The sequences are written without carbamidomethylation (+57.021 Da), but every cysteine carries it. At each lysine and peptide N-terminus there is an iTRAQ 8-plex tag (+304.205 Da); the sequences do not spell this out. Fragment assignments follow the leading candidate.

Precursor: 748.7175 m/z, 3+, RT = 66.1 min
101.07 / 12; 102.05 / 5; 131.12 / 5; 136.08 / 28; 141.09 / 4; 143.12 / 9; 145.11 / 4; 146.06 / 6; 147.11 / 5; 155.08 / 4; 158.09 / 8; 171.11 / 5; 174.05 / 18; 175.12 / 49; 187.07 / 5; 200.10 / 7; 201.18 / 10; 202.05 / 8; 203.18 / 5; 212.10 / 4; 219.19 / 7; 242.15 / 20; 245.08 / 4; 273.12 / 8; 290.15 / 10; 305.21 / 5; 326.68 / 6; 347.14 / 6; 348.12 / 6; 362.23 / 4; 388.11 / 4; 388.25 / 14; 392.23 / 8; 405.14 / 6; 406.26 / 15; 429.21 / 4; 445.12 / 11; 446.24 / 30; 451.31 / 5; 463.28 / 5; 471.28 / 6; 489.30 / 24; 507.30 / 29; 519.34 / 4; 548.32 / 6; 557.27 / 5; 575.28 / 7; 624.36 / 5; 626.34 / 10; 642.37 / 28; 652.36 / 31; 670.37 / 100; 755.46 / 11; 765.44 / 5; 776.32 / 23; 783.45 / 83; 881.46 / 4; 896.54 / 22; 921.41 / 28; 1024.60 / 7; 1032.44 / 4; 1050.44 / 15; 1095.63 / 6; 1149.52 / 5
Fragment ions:
- 175.12: y1+ +R
- 290.15: y2+ +D
- 446.24: y4+ +GV
- 575.28: y5+ +E
- 921.41: y8+ +GAW[+31.9898]
- 1050.44: y9+ +E
- 1149.52: y10+ +V
- 406.26: b1+ +T
- 507.30: b2+ +T
- 670.37: b3+ +Y
- 783.45: b4+ +I
- 896.54: b5+ +L
- 1024.60: b6+ +Q
- 1095.63: b7+ +A
- 158.09: y1-NH3+
- 273.12: y2-NH3+
- 429.21: y4-NH3+
- 557.27: y5-H2O+
- 776.32: y6-NH3+
- 1032.44: y9-H2O+
- 489.30: b2-H2O+
- 652.36: b3-H2O+
- 765.44: b4-H2O+
- 642.37: a3+
- 755.46: a4+
- 143.12: internal AV-CO
- 171.11: internal AV
- 187.07: internal EG
- 200.10: internal QA
- 242.15: internal LQ
- 347.14: internal GAW[+31.9898]
- 348.12: internal W[+31.9898]E
- 405.14: internal W[+31.9898]EG
- 101.07: Imm-Q
- 102.05: Imm-E
- 136.08: Imm-Y
- 305.21: tag ion
Top candidate: TTYILQAVEGAW[+31.9898]EGVDR [90%]
Monoisotopic mass: 2243.1377 Da; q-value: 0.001; Source protein: Activating signal cointegrator 1 complex subunit 2 (Ascc2, A0A8I6ANY1); Location: 392-408; Order not fixed by the main ion series: G10-W12, G14-V15

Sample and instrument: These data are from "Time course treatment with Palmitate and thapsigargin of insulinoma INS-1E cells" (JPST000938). In terms of species, the sample is from Rattus rattus. The sample: material: INS-1E insulinoma cells; strain: INS-1E. The proteins underwent trypsin digestion. Measured on LTQ Orbitrap Velos (HCD).